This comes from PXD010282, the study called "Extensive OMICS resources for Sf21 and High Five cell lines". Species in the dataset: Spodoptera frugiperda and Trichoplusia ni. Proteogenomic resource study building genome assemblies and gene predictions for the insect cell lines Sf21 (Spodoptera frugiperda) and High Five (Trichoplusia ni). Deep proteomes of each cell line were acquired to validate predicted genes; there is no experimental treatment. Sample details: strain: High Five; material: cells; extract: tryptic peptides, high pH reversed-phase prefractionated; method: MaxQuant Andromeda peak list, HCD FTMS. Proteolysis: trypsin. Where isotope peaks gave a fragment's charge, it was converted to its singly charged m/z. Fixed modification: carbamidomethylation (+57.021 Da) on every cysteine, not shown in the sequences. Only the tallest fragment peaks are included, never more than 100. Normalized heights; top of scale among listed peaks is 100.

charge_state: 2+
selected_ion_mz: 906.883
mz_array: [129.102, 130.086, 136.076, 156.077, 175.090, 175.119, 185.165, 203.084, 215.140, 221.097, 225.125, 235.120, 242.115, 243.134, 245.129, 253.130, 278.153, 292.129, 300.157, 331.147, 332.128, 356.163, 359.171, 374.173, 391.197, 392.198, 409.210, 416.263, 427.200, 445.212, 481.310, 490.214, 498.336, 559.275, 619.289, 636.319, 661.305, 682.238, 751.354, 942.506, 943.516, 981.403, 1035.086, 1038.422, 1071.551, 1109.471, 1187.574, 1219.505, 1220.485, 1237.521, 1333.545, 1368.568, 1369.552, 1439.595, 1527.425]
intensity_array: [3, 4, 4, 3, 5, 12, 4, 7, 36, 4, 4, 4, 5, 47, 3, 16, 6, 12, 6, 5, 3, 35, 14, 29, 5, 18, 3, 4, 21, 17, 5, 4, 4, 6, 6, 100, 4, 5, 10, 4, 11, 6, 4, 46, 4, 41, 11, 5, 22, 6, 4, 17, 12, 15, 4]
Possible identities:
1. ELMAMQAGN(deam)DDPFNMK	95%
Chemical formula: C75H117N19O27S3
Monoisotopic mass: 1811.7528 Da
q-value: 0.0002
Precursor neutral mass: 1811.751 Da
Order taken from the database: E1-L2, N9-D10, P12-F13, M15-K16
Annotation:
- 278.153: y2 +MK
- 392.198: y3 +N
- 636.319: y5 +PF
- 751.354: y6 +D
- 981.403: y8 +N(deam)D
- 1038.422: y9 +G
- 1109.471: y10 +A
- 1237.521: y11 +Q
- 1368.568: y12 +M
- 1439.595: y13 +A
- 243.134: b2 +EL
- 374.173: b3 +M
- 445.212: b4 +A
- 129.102: y1-H2O
- 130.086: y1-NH3
- 619.289: y5-NH3
- 1219.505: y11-H2O
- 1220.485: y11-NH3
- 225.125: b2-H2O
- 356.163: b3-H2O
- 427.200: b4-H2O
- 215.140: a2
- 175.090: internal-MA-CO
- 203.084: internal-MA
- 245.129: internal-PF
- 331.147: internal-AMQ
- 359.171: internal-PFN
- 490.214: internal-PFNM